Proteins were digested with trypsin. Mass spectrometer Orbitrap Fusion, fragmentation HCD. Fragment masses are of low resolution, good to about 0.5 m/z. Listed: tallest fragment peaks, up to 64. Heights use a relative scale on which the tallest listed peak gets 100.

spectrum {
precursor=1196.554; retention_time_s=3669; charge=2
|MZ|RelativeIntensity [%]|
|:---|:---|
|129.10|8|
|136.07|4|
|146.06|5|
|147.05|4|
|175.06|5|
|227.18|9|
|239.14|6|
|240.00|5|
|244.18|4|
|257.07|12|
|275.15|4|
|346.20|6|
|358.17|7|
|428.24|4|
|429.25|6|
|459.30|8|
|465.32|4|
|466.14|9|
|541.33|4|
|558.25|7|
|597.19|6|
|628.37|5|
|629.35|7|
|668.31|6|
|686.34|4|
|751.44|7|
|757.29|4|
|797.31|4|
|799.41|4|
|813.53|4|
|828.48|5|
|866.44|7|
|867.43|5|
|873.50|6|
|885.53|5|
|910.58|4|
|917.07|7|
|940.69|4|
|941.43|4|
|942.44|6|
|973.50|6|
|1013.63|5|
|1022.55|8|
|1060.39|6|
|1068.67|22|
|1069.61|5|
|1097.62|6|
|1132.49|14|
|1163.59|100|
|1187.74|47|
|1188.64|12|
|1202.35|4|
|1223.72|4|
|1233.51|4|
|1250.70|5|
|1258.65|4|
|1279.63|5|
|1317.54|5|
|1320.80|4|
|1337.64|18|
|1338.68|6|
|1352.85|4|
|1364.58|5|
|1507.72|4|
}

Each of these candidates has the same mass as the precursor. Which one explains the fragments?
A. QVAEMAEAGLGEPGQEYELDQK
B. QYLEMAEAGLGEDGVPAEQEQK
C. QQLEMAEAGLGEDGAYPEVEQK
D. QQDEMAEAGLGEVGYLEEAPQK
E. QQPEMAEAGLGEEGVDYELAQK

The answer is E. Count of matched b and y ions: 6 for A, 5 for B, 5 for C, 5 for D and 14 for E.

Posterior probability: 99%
Peak annotations: y1-H2O 129.10 | immonium Y 136.07 | b2-H2O 239.14 | b2 257.07 | y2 275.15 | y3 346.20 | y4 459.30 | b4-H2O 465.32 | b4-NH3 466.14 | b5-NH3 597.19 | b6-NH3 668.31 | y6 751.44 | b7-NH3 797.31 | y7 866.44 | b8 885.53 | b9 942.44 | y9 1022.55 | y20^2 1068.67 | y21^2 1132.49 | precursor-H2O^2 1187.74 | y12 1337.64 | y12 13C 1338.68 | y14 1507.72